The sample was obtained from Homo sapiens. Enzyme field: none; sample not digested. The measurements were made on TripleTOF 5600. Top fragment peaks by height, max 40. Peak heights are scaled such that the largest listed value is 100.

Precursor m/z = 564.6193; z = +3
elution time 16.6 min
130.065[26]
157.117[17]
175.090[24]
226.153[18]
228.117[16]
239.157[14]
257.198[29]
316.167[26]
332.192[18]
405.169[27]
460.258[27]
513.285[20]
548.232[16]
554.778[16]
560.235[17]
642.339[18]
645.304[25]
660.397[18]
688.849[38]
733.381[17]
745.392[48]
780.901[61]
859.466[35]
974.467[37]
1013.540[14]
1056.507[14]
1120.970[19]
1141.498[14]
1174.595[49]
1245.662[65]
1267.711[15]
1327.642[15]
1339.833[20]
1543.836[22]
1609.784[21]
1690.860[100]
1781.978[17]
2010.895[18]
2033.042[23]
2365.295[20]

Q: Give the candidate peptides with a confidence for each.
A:
  MALMASLDAEKAQGQK, secure

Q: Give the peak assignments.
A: 175.090 a2, 316.167 b3, 332.192 y3, 460.258 y4, 688.849 y13^2, 745.392 y14^2, 780.901 y15^2, 859.466 y8, 1174.595 y11, 1245.662 y12

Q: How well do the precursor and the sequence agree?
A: Computed m/z 564.6200, giving -1.3 ppm error.

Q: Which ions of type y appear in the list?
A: y3, y4, y8, y11, y12, y13, y14 and y15.

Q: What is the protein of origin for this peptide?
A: Bone marrow stromal antigen 2 (BST2, Q10589), residues 96 to 111.

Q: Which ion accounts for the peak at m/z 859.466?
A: Assignment for m/z 859.466: y8, i.e. the last 8 residues (AEKAQGQK), charge 1+.